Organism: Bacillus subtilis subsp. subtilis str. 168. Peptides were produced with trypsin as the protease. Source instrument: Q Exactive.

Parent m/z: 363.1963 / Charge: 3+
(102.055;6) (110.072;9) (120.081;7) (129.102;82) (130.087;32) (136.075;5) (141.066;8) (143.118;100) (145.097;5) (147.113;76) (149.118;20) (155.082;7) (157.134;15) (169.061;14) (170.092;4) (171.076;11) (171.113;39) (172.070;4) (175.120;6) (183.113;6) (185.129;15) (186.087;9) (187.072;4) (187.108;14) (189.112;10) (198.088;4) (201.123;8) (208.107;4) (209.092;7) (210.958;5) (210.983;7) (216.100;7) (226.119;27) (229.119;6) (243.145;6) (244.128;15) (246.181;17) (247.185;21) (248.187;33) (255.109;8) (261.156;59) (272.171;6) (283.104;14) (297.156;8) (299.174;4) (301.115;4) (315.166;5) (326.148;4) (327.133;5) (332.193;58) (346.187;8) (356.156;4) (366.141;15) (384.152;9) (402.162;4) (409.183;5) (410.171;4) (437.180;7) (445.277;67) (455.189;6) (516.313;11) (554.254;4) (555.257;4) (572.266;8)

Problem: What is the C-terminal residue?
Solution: K, lysine.

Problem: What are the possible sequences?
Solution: AVEGNTALANK
Estimated probability: 99%

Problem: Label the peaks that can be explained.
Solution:
| m/z | ion |
|---|---|
| 143.118 | a2 |
| 129.102 | y1-H2O |
| 147.113 | y1 |
| 445.277 | y4 |
| 261.156 | y2 |
| 332.193 | y3 |
| 171.113 | b2 |
| 130.087 | y1-NH3 |
| 185.129 | int. AL |
| 244.128 | y2-NH3 |
| 157.134 | int. AL-CO |
| 283.104 | int. EGN-H2O |
| 169.061 | int. EG-H2O |
| 516.313 | y5 |
| 186.087 | int. AN |
| 201.123 | int. VE-CO |
| 572.266 | b6 |
| 216.100 | int. NT |
| 102.055 | imm E |
| 229.119 | int. VE |
| 243.145 | y2-H2O |
| 315.166 | y3-NH3 |
| 402.162 | int. EGNT |
| 187.072 | int. EG |
| 299.174 | int. LAN |
| 301.115 | int. EGN |
| 554.254 | b6-H2O |
| 172.070 | int. GN |
| 198.088 | int. NT-H2O |